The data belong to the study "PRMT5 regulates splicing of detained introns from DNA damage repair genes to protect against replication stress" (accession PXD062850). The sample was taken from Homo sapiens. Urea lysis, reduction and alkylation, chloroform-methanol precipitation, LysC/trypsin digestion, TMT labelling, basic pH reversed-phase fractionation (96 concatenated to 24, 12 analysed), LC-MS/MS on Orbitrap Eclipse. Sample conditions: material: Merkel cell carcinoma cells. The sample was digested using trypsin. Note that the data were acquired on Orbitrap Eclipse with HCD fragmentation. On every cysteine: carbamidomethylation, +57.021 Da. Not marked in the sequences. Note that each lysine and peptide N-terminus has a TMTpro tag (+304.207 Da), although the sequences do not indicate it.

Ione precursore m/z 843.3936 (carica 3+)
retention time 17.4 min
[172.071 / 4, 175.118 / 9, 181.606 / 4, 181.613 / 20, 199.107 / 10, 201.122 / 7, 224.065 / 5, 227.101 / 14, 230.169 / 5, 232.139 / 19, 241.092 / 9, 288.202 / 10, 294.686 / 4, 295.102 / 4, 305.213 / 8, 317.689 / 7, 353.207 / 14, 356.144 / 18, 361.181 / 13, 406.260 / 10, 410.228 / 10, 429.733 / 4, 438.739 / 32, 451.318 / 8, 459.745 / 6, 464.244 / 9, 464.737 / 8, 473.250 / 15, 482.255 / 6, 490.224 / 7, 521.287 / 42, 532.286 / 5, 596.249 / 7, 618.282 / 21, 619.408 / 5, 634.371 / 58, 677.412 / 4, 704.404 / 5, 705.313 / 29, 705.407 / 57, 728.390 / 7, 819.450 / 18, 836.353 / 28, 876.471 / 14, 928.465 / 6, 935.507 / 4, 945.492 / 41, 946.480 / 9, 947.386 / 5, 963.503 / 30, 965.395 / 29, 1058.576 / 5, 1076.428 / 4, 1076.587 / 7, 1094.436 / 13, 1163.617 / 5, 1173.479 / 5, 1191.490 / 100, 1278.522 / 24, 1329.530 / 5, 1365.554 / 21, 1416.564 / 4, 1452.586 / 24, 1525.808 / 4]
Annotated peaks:
172.071: internal NG
175.118: y1
199.107: internal PE-CO
201.122: internal SL
227.101: internal PE
232.139: y2
305.213: whole tag
356.144: internal PEE
361.181: y3
406.260: b1
490.224: y4
521.287: b2
596.249: y11++
618.282: y6
634.371: b3
677.412: a4
705.313: y7
705.407: b4
819.450: b5
836.353: y8
876.471: b6
935.507: a7
945.492: b7-H2O
946.480: b7-NH3
947.386: y9-H2O
963.503: b7
965.395: y9
1058.576: b8-H2O
1076.428: y10-H2O
1076.587: b8
1094.436: y10
1163.617: b9
1173.479: y11-H2O
1191.490: y11
1278.522: y12
1365.554: y13
1452.586: y14
Proposed peptides:
- TDLANGSLSSSPEEMSGAEEGR - very strong
Modified residues: only the fixed ones
Elemental formula: C95[13C]7H167N27[15N]2O43S
Calculated mass: 2527.1669 Da
Bonds covered: 20 of 21
From protein: DDB1- and CUL4-associated factor 8 (DCAF8, Q5TAQ9)
Residues: 12-33
Precursor neutral mass: 2527.159 Da